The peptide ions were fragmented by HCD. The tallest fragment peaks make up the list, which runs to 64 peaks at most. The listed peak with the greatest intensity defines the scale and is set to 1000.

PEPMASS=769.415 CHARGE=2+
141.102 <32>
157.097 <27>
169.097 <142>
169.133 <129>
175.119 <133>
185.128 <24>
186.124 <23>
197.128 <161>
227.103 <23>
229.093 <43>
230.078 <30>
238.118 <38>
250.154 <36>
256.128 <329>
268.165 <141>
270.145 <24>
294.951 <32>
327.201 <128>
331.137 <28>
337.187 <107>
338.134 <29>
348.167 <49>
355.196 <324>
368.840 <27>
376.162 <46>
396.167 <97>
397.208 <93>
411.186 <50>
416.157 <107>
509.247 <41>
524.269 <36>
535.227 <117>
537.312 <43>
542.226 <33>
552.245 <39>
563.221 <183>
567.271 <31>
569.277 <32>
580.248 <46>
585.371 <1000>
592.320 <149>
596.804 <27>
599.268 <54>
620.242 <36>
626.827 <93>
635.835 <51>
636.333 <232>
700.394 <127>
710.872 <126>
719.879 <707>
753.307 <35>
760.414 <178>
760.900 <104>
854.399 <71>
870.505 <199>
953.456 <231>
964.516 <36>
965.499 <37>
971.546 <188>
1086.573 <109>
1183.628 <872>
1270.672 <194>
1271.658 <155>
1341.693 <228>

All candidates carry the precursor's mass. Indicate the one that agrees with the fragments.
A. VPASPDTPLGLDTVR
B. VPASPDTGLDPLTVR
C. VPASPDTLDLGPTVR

Candidate B: VPASPDTGLDPLTVR. For the b and y ions, the match counts are 14 for A, 17 for B and 14 for C.

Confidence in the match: near certain, 99%
Fragment matches: 175.12 -> y1 | 585.37 -> y5 | 700.39 -> y6 | 870.51 -> y8 | 971.55 -> y9 | 1086.57 -> y10 | 1183.63 -> y11 | 592.32 -> y11²⁺ | 1270.67 -> y12 | 635.84 -> y12²⁺ | 1341.69 -> y13 | 719.88 -> y14²⁺ | 197.13 -> b2 | 268.17 -> b3 | 355.20 -> b4 | 567.27 -> b6 | 953.46 -> b10 | 626.83 -> y12-H2O²⁺ | 710.87 -> y14-H2O²⁺ | 250.15 -> b3-H2O | 337.19 -> b4-H2O | 169.13 -> a2 | 327.20 -> a4 | 760.41 -> precursor-H2O²⁺ | 760.90 -> precursor-NH3²⁺ | 141.10 -> int. PA-CO | 169.10 -> int. PA | 238.12 -> int. PAS-H2O | 256.13 -> int. PAS | 599.27 -> int. PDTGLD